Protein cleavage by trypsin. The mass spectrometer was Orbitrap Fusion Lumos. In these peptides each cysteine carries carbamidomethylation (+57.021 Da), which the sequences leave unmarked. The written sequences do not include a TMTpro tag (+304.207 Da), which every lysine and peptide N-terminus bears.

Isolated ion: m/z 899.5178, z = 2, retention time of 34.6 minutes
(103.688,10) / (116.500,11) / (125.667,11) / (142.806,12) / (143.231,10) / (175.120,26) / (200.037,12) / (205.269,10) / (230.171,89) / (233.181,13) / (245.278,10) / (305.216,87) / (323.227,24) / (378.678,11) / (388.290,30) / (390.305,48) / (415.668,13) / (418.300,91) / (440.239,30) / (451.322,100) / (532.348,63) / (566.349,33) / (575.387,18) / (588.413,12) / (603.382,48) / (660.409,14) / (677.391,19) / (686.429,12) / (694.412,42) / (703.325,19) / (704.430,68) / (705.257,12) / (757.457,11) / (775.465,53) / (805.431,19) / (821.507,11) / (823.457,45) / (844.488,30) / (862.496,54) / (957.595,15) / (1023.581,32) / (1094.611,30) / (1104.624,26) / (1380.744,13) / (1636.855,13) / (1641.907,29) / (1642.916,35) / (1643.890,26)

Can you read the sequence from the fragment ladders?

The precursor has m/z 899.5178 and charge 2+, which gives a neutral mass of 1797.021 Da.

The y series is read from the C-terminus and starts from water plus a proton (19.018):
y1 451.322: +432.304 = K(+304.21)
y2 566.349: +115.027 = D
y3 694.412: +128.063 = Q
y4 823.457: +129.045 = E
y6 1023.581: +200.124 = maybe L/I + S, or T + V; order not shown
y7 1094.611: +71.030 = A
y ion 1380.744: +286.133 = an unresolved gap
Subtract the last y ion from the whole peptide (MH+): 417.28 = L/I with the terminal +304.21

b ions read from the N-terminal end; the starting point is a proton (1.007):
b1 418.300: +417.293 = L/I with the terminal +304.21
b2 532.348: +114.048 = N
b3 603.382: +71.034 = A
b4 704.430: +101.048 = T
b5 775.465: +71.035 = A
b6 862.496: +87.031 = S
b8 1104.624: +242.128 = maybe E + L/I; order not shown
What remains between the final b ion and the whole peptide (MH+, less water)? 675.39 = an unresolved gap

The complement of y 823.457 lies 113.08 from b 862.496: L/I

LNATASLEQDK, calculated mass 1797.013 Da, is the peptide that was matched. Caveat: nothing in these steps tells L from I.

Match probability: 99%
Fragment matches: 451.32 y1, 418.30 b1, 305.22 cleaved tag, 704.43 b4, 532.35 b2, 862.50 b6, 775.47 b5, 603.38 b3, 390.31 a1, 823.46 y4, 694.41 y3, 566.35 y2, 1023.58 y6, 844.49 b6-18, 1094.61 y7, 1104.62 b8, 677.39 y3-17, 805.43 y4-18, 575.39 a3, 1380.74 y10, 686.43 b4-18, 757.46 b5-18